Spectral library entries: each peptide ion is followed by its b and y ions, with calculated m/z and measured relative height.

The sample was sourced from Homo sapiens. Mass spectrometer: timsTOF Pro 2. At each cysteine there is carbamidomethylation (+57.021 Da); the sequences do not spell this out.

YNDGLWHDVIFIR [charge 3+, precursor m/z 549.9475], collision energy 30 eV
288.203 -- 19 "y2+"
435.271 -- 9 "y3+"
450.259 -- 64 "y7++"
543.298 -- 47 "y8++"
548.355 -- 38 "y4+"
628.351 -- 9 "y10++"
647.424 -- 27 "y5+"
685.864 -- 39 "y11++"
742.886 -- 21 "y12++"
762.451 -- 96 "y6+"
899.510 -- 100 "y7+"
1085.589 -- 41 "y8+"

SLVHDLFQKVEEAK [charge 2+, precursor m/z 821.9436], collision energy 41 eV
201.123 -- 49 "b2+"
347.193 -- 26 "y3+"
437.251 -- 36 "b4+"
476.235 -- 9 "y4+"
552.278 -- 100 "b5+"
575.304 -- 26 "y5+"
665.362 -- 33 "b6+"
812.430 -- 27 "b7+"
831.457 -- 37 "y7+"
940.489 -- 40 "b8+"
978.525 -- 35 "y8+"
1091.609 -- 61 "y9+"
1167.652 -- 9 "b10+"
1206.636 -- 45 "y10+"
1296.695 -- 39 "b11+"
1343.695 -- 19 "y11+"
1425.737 -- 21 "b12+"

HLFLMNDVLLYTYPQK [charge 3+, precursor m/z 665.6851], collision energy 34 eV
372.224 -- 53 "y3+"
636.335 -- 30 "y5+"
799.418 -- 33 "y13++"
871.413 -- 14 "b7+"
912.483 -- 100 "y7+"
1025.567 -- 14 "y8+"
1083.566 -- 16 "b9+"